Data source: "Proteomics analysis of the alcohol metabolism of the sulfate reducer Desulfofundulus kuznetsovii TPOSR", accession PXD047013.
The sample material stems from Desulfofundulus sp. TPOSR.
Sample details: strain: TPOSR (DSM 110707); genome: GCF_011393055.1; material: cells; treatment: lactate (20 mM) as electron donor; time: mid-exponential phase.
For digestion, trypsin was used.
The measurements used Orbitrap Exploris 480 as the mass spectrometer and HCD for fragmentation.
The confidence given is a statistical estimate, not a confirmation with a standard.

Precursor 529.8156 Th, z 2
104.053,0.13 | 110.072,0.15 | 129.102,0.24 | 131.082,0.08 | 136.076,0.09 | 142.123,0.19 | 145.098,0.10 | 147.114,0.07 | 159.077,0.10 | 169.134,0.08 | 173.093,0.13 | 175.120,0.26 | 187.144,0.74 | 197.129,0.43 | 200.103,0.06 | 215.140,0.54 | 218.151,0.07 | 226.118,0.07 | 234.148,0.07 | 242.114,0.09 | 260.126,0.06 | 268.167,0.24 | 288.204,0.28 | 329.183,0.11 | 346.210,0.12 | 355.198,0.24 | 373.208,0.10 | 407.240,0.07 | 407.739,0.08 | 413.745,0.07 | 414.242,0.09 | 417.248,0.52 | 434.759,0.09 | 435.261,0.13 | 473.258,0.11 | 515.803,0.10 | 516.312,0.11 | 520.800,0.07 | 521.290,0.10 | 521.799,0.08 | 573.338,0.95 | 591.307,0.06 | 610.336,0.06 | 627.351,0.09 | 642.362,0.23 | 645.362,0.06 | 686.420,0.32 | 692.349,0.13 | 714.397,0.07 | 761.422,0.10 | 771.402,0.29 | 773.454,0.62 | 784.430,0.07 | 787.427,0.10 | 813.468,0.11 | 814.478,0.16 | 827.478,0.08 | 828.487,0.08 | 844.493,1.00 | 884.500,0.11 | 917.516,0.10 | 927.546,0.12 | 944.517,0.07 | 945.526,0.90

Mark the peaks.
844.49 y9; 573.34 y6; 187.14 a2; 773.45 y8; 215.14 b2; 417.25 y4; 197.13 b2-H2O; 686.42 y7; 268.17 b3-H2O; 355.20 b4-H2O; 129.10 y1-H2O; 173.09 internal TA; 346.21 y3; 516.31 y5; 329.18 y3-NH3; 373.21 b4; 159.08 internal AS; 145.10 internal TA-CO; 242.11 internal TAS-H2O; 131.08 internal AS-CO; 218.15 y2; 147.11 y1; 413.75 y9-H2O 2+; 260.13 internal TAS; 200.10 internal AQ

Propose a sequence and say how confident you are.
ITASLGVAQAK (confidence 99%)